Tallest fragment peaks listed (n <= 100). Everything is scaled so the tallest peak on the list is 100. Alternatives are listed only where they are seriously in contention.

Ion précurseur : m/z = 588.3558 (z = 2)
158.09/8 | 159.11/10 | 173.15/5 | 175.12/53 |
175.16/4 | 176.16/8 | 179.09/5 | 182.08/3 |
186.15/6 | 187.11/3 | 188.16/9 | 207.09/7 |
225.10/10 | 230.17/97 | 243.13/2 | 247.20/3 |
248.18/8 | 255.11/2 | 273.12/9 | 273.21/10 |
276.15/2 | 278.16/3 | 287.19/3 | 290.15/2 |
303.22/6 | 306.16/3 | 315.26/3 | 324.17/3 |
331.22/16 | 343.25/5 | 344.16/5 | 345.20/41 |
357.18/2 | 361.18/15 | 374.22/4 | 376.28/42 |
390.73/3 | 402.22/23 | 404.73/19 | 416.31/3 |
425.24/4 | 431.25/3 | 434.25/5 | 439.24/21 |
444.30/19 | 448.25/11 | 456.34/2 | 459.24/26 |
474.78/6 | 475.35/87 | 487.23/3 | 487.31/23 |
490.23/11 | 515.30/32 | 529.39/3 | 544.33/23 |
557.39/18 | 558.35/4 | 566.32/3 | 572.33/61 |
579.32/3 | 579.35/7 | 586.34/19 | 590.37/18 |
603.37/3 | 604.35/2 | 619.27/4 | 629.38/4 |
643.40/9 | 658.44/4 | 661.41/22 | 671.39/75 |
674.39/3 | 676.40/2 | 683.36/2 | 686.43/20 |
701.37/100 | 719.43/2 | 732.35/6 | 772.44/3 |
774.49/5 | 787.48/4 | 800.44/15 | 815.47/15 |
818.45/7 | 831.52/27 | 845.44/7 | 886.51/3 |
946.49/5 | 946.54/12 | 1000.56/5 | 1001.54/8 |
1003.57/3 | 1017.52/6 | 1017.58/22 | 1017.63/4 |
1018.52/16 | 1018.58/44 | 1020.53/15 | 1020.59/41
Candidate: (tmt)-DGLADVK(tmt) - 0.99
PTMs: a TMT 6/10/11-plex tag on the N-terminus and a TMT 6/10/11-plex tag on K7 | Calculated mass: 1174.6963 Da | Matched intensity: 42% | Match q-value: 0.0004 | Protein match: GH08630p (Ktl, Q9VDH3) | Species: Drosophila melanogaster | Stretches of unproven order: none
Fragment annotation: 701.37 b5, 230.17 tag ion, 475.35 y2, 376.28 y1, 345.20 b1, 515.30 b3, 831.52 y6, 487.31 a3, 402.22 b2, 661.41 y4, 586.34 b4, 590.37 y3, 800.44 b6, 643.40 y4-H2O, 579.35 prec-H2O 2+, 774.49 y5, 374.22 a2, 558.35 a4, 772.44 a6, 683.36 b5-H2O, 357.18 internal-GLAD

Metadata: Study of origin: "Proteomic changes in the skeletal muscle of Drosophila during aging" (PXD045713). Sample origin: Drosophila melanogaster. Sample conditions: run type: fraction series; strain: w1118; material: thorax (skeletal muscle), male; mixed conditions: age 1 week and 8 weeks; fraction: 8. Digestion of the proteins employed trypsin. Run on Orbitrap Fusion, fragmented with HCD.